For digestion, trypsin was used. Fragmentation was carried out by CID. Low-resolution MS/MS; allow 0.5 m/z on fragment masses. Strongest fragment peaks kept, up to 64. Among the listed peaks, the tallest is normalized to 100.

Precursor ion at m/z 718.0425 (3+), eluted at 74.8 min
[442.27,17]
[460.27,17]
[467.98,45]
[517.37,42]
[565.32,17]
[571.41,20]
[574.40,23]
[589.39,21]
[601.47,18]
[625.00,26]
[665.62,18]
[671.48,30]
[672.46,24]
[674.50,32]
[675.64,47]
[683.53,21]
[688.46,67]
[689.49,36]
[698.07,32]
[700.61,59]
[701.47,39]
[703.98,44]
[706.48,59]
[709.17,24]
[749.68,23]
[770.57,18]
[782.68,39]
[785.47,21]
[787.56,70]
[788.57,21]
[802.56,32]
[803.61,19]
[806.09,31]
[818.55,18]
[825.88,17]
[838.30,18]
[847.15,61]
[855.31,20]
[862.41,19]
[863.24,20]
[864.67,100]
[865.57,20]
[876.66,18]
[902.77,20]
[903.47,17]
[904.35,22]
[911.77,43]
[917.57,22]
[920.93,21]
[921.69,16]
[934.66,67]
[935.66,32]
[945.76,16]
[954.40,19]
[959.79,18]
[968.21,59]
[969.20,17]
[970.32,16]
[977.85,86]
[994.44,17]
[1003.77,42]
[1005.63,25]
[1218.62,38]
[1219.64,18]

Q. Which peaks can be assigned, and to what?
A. 517.37 [y5] | 688.46 [y6] | 787.56 [y7] | 934.66 [y8] | 467.98 [y8^2] | 1005.63 [y9] | 625.00 [y11^2] | 675.64 [y12^2] | 782.68 [y14^2] | 847.15 [y15^2] | 954.40 [y17^2] | 460.27 [b5] | 589.39 [b6] | 574.40 [b11^2] | 1218.62 [b12] | 683.53 [b13^2] | 818.55 [b15^2] | 911.77 [b17^2] | 968.21 [b18^2] | 1003.77 [b19^2] | 671.48 [y6-NH3] | 917.57 [y8-NH3] | 442.27 [b5-H2O] | 571.41 [b6-H2O] | 785.47 [b8-H2O] | 674.50 [b13-H2O^2] | 565.32 [b11-H2O^2 or y15^3] | 689.49 [y6+i] | 788.57 [y7+i] | 935.66 [y8+i] | 1219.64 [b12+i]

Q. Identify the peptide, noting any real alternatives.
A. SGTTLETLTNEAFVK(+43.01)DALAK, 90%

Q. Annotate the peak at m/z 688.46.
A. At m/z 688.46 the ion is y6, which denotes the last 6 residues (KDALAK), charge 1+.

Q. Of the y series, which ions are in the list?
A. y5, y6, y7, y8, y9, y11, y12, y14, y15 and y17.

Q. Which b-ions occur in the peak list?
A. b5, b6, b11, b12, b13, b15, b17, b18 and b19.